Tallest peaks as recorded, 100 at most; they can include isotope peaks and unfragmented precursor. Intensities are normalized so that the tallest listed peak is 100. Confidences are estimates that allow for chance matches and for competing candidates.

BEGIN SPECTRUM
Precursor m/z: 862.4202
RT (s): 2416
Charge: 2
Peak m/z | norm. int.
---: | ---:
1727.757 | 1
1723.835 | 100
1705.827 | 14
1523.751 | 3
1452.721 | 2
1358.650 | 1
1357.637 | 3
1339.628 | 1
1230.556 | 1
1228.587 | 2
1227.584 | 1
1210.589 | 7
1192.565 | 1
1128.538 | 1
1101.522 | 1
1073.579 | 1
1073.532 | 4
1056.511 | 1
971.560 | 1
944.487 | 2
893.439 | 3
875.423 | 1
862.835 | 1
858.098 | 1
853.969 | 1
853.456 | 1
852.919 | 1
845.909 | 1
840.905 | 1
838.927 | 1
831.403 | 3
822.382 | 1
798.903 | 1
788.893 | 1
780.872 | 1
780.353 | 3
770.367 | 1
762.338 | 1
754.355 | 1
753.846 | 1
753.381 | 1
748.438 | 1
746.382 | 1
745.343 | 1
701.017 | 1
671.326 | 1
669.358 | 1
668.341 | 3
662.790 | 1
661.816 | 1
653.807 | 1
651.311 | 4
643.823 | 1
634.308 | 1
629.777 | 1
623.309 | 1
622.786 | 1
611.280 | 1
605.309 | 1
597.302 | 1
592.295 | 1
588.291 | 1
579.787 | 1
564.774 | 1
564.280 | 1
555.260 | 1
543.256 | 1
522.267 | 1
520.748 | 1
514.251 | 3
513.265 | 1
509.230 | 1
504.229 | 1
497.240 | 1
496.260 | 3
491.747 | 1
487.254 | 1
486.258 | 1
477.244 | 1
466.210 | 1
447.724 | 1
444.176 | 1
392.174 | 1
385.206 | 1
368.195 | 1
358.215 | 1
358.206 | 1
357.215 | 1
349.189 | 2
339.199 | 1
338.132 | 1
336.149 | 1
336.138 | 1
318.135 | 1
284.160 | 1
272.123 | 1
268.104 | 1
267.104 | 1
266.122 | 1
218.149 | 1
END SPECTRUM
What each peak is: 218.149 -> y2; 349.189 -> y3; 496.260 -> y4; 597.302 -> y5; 668.341 -> y6; 831.403 -> y7; 944.487 -> y8; 1073.532 -> y9; 1210.589 -> y10; 1339.628 -> y11; 1452.721 -> y12; 1523.751 -> y13; 272.123 -> b3; 385.206 -> b4; 514.251 -> b5; 651.311 -> b6; 780.353 -> b7; 893.439 -> b8; 1056.511 -> b9; 564.280 -> b10^2; 1228.587 -> b11; 753.846 -> b13^2; 1192.565 -> y10-H2O; 661.816 -> y11-NH3^2; 753.381 -> y13-H2O^2; 788.893 -> y14-H2O^2; 762.338 -> b7-H2O; 875.423 -> b8-H2O; 555.260 -> b10-H2O^2; 1357.637 -> b12-H2O; 357.215 -> a4; 486.258 -> a5; 623.309 -> a6; 1723.835 -> p; 543.256 -> int HEIY; 1358.650 -> b12-H2O M+1
Putative peptide: EAALEHEIYATFMAK
Assignment confidence: 99%
PTMs: none; Intensity explained: 81%; Source protein: Glutamine synthetase (glnA2, A0A0H3CCS6); Organism: Caulobacter vibrioides; Order not shown by the fragments: E1-A2, A14-K15

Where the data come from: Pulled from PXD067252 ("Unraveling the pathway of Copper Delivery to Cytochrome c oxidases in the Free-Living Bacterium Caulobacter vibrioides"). The material is from Caulobacter vibrioides NA1000. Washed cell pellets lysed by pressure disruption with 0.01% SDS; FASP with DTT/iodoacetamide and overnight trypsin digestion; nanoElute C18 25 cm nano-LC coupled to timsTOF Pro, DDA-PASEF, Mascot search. Sample conditions: strain: NA1000; material: whole cells. The protease here was trypsin. Analysis was carried out on timsTOF Pro.